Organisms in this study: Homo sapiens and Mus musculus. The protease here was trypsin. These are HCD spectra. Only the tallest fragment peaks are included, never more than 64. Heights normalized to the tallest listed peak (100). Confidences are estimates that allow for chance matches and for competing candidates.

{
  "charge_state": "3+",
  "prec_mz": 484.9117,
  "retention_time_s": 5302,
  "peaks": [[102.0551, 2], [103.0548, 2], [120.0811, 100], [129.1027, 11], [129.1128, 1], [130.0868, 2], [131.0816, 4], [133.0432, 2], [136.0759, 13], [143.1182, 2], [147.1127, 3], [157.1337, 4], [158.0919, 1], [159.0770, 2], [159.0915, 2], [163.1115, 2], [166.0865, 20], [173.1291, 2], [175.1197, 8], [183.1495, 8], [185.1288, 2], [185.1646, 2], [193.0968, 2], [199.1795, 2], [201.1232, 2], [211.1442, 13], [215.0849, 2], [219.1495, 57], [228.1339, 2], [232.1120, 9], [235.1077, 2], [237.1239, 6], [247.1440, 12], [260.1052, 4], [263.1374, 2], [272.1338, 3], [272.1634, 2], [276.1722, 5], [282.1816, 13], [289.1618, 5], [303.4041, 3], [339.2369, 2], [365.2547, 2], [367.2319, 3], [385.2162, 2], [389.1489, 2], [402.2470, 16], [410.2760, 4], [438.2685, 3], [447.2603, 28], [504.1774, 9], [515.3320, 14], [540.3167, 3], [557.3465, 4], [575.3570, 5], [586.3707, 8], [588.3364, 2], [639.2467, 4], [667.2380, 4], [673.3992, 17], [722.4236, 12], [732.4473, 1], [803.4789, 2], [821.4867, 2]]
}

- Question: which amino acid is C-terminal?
  R = arginine.

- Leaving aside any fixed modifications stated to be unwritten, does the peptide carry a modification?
  Yes. Modification(s): carbamidomethylation on C1.

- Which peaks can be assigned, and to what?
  {"y1": 175.1197, "y2": 289.1618, "y3": 402.2470, "y4": 515.3320, "y5": 586.3707, "y6": 673.3992, "b2": 260.1052, "b3": 389.1489, "b4": 504.1774, "b5": 667.2380, "y1-NH3": 158.0919, "y2-NH3": 272.1338, "y3-NH3": 385.2162, "a1": 133.0432, "a2": 232.1120, "a5": 639.2467, "LSA internal": 272.1634, "immonium E": 102.0551, "immonium R": 129.1128, "immonium Y": 136.0759}

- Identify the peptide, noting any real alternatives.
  C[Carbamidomethyl]VEDYLSAILNR, probability 99%

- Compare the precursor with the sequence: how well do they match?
  By calculation the m/z is 484.9099, which means an error of +3.7 ppm.